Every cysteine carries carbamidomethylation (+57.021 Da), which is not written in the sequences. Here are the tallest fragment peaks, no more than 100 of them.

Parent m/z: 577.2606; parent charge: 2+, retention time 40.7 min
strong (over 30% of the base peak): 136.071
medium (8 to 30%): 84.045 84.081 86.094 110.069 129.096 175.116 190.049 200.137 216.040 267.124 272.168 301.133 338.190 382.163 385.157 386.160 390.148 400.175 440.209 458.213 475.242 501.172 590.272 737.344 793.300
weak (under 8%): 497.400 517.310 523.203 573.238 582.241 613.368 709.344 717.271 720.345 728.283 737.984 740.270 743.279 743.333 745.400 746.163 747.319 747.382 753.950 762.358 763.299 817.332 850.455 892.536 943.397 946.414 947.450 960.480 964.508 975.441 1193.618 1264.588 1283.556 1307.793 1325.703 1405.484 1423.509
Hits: {"[+42.0106]-M[+15.9949]NIFDHYR": "firm, 99%"}
Mods: acetylation on the N-terminus and oxidation on M1
Chemical formula: C51H72N14O15S
Calculated monoisotopic mass: 1152.5022 Da
Precursor error: +3.8 ppm
Bonds covered: 6 of 7
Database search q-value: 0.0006
Fragment ions: 175.116 (y1) | 338.190 (y2) | 475.242 (y3) | 590.272 (y4) | 737.344 (y5) | 190.049 (b1) | 458.213 (y3-17) | 573.238 (y4-17) | 947.450 (y7-17) | 86.094 (immonium L/I) | 110.069 (immonium H)

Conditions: The protease here was trypsin.